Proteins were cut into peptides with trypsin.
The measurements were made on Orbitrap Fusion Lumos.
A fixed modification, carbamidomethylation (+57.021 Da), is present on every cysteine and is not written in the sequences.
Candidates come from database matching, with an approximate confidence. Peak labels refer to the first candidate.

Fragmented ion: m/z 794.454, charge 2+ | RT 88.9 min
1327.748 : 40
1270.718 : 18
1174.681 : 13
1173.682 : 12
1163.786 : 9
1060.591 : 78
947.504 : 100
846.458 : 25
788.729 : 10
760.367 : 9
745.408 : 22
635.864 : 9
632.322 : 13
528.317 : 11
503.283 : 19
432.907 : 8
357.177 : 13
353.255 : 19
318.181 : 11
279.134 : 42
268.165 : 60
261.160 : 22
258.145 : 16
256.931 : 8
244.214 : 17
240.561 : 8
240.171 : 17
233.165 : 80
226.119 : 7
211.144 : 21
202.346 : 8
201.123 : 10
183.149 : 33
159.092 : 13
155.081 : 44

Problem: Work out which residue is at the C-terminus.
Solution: Lysine, K.

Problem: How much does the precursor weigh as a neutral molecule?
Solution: Subtract 1.00728 from the m/z and multiply the result by 2: 1586.893 Da.

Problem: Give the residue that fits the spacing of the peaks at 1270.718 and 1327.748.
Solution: They sit 57.030 apart, and that matches glycine (G) (residue mass 57.021).

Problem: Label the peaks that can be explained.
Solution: 503.283 -> y(4), 632.322 -> y(5) +E, 745.408 -> y(6) +L, 846.458 -> y(7) +T, 947.504 -> y(8) +T, 1060.591 -> y(9) +I, 1173.682 -> y(10) +I, 1270.718 -> y(11) +P, 635.864 -> y(11) 2+, 1327.748 -> y(12) +G, 261.160 -> b(2) +FL, 318.181 -> b(3) +G, 528.317 -> b(5) +PI, 258.145 -> y(2)-H2O, 233.165 -> a(2), 155.081 -> internal-GP, 183.149 -> internal-PI-CO, 211.144 -> internal-PI, 268.165 -> internal-LGP, 357.177 -> internal-LEN, 1174.681 -> y(10) M+1

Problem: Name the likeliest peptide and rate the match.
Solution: FLGPIITTLENLEK
Posterior probability: 0.99

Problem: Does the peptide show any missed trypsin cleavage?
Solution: It has none.

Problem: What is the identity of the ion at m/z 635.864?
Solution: The ion y(11) 2+ gives the peak at m/z 635.864; it corresponds to the last 11 residues (PIITTLENLEK), charge 2+.

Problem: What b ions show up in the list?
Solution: b2, b3 and b5.